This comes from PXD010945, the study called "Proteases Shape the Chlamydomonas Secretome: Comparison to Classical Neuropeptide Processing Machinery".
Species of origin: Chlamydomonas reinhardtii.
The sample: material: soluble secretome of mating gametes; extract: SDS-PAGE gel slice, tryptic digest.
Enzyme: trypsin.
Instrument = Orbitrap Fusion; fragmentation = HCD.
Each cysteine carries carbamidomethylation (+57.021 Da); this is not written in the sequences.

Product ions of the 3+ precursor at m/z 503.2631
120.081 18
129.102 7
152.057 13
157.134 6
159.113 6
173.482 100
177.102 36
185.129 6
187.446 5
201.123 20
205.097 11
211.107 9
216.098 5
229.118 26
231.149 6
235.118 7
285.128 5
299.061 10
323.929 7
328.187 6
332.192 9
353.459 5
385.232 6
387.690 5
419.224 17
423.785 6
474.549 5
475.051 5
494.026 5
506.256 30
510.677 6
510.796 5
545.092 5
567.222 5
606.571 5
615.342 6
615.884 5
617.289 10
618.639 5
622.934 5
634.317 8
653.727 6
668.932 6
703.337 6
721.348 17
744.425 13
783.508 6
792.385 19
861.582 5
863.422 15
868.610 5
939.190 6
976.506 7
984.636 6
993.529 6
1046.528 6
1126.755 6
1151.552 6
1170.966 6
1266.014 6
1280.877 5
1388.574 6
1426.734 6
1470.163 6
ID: GFVEVLAASQSSANK
P(correct): 99%
PTMs: none
Chemical formula: C65H106N18O23
Precursor error: -0.2 ppm
Explained intensity: 34%
Backbone bonds with an ion: 9 of 14
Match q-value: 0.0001
From protein: Glucose-1-phosphate adenylyltransferase (STA6, Q9LLL6)
Order taken from the database: G1-F2, V3-V5, A13-K15
Peak annotations:
120.081 → imm(F)
129.102 → y1-H2O
177.102 → a2
205.097 → b2
328.187 → internal-VEV
332.192 → y3
387.690 → y8-H2O++
419.224 → y4
506.256 → y5
617.289 → y6-NH3
634.317 → y6
703.337 → y7-H2O
721.348 → y7
792.385 → y8
863.422 → y9
976.506 → y10